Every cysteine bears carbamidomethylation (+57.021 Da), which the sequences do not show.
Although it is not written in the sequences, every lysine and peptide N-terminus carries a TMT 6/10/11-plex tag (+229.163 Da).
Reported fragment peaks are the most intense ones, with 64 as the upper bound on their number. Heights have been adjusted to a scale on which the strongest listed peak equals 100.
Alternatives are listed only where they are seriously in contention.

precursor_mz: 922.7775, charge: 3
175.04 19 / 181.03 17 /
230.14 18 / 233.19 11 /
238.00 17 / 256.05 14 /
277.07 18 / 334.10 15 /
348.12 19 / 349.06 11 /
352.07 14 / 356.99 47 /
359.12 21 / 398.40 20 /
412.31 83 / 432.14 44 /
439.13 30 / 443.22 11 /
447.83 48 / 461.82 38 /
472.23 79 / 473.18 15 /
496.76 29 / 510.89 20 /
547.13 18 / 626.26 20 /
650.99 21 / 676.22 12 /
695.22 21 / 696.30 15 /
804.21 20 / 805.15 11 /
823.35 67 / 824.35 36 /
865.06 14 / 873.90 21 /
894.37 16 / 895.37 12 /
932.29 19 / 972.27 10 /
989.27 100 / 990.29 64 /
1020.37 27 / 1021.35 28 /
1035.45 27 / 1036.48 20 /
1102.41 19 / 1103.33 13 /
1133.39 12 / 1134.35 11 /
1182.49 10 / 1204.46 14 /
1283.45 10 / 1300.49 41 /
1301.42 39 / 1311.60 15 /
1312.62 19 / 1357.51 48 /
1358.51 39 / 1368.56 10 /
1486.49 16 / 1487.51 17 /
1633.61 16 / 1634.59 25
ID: ELPGS(ph)QVIFEGPTLGQQEDQER [confident, 99%]
PTMs: phosphorylation on S5
Formula: C113[13C]4H186N30[15N]O44P
Mass error: -0.2 ppm
Explained intensity: 64%
Backbone bonds with an ion: 16 of 21
Neutral mass: 2765.311 Da
Peak labels:
* 175.04 = y1
* 359.12 = b1
* 432.14 = y3
* 472.23 = b2
* 473.18 = b2 isotope
* 510.89 = b7 2+
* 547.13 = y4
* 626.26 = b4
* 650.99 = y11 2+
* 676.22 = y5
* 695.22 = b5-H3PO4
* 804.21 = y6
* 805.15 = y6 isotope
* 823.35 = b6-H3PO4
* 824.35 = b6-H3PO4 isotope
* 873.90 = y15 2+
* 932.29 = y7
* 972.27 = y8-NH3
* 989.27 = y8
* 990.29 = y8 isotope
* 1020.37 = b7
* 1035.45 = b8-H3PO4
* 1036.48 = b8-H3PO4 isotope
* 1102.41 = y9
* 1103.33 = y9 isotope
* 1133.39 = b8
* 1134.35 = b8 isotope
* 1182.49 = b9-H3PO4
* 1204.46 = y21 2+
* 1283.45 = y11-NH3
* 1300.49 = y11
* 1301.42 = y11 isotope
* 1311.60 = b10-H3PO4
* 1357.51 = y12
* 1358.51 = y12 isotope
* 1368.56 = b11-H3PO4
* 1486.49 = y13
* 1487.51 = y13 isotope
* 1633.61 = y14

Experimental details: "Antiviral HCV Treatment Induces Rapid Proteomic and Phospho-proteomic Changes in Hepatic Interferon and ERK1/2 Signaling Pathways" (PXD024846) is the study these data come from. Sample source (organism): Homo sapiens. The sample: material: liver biopsy; clinical group: chronic hepatitis C virus infection; treatment: before and after direct-acting antiviral therapy mixed in TMT plex. The peptides were measured on Orbitrap Fusion. Low-resolution MS/MS; allow 0.5 m/z on fragment masses.